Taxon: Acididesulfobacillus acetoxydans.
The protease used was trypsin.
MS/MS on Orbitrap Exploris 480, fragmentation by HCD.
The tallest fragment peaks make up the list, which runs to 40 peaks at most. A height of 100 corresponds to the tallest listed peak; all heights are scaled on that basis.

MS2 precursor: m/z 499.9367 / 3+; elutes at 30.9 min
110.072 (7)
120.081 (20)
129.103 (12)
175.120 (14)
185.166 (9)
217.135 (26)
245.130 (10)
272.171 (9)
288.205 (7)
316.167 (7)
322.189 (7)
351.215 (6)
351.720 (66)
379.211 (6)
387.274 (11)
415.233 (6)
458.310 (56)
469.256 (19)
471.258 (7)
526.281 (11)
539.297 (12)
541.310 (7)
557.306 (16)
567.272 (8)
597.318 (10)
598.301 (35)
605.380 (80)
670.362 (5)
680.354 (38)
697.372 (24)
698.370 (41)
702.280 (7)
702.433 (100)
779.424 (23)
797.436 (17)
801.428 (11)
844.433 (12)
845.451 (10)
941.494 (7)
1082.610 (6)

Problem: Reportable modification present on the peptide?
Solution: No, none.

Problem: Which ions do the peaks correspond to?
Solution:
| m/z | ion |
|---|---|
| 120.081 | imm F |
| 175.120 | y1 |
| 322.189 | y2 |
| 469.256 | y3 |
| 539.297 | b7-H2O |
| 557.306 | b7 |
| 598.301 | y4 |
| 697.372 | y5 |
| 801.428 | b9 |
| 844.433 | y6 |
| 941.494 | y7 |

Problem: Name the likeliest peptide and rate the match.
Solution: AKAAAGSPFVEFFR - 0.99
Apparently also in the isolation window: LGAHFATVPFAVLR, 3+, precursor 500.29. Ions: y2 288.205, b4 379.211, y3 387.274, y4 458.310, b5 526.281, b6 597.318, y5 605.380, b7 698.370, y6 702.433, b8 797.436